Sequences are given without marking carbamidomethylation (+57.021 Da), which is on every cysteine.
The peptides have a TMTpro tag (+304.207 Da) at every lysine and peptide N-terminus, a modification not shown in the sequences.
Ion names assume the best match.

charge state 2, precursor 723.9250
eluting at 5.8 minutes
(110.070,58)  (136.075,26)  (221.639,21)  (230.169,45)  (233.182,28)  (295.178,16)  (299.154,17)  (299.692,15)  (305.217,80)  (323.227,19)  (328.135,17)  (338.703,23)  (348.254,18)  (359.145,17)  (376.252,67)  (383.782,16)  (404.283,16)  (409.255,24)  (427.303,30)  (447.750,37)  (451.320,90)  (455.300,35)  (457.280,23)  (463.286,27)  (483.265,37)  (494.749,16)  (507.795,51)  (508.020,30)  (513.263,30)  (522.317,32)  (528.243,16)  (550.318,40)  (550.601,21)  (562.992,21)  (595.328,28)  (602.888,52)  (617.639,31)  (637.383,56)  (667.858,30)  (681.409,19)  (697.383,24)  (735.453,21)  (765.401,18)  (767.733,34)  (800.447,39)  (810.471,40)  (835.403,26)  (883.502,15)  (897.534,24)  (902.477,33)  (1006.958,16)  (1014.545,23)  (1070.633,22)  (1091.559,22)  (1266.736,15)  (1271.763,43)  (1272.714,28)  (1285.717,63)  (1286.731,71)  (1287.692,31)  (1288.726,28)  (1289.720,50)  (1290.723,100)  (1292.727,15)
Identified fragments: y(1) = 451.320 | y(3) = 637.383 | y(5) = 897.534 | b(1) = 376.252 | b(2) = 463.286 | b(3) = 550.318 | b(4) = 697.383 | b(5) = 810.471 | a(1) = 348.254 | a(3) = 522.317 | intact tag = 305.217
Best match: ASSFLGEK (0.99)
Modifications: only the fixed ones
Calculated mass: 1445.8375 Da
Cleavages seen: 6 of 7
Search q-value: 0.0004
Protein match: Complement C4-B (C4B, P0C0L5)
Location: 1175-1182
Species: Homo sapiens
Order not fixed by the main ion series: G6-E7

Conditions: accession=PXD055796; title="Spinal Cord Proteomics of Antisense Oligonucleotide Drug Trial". Sample origin: Homo sapiens. Sample conditions: run type: fraction series; material: spinal cord tissue; extract: high-pH reversed-phase peptide fraction; fraction: 05. enzyme=trypsin. The spectra come from Orbitrap Astral, and fragmentation was by HCD.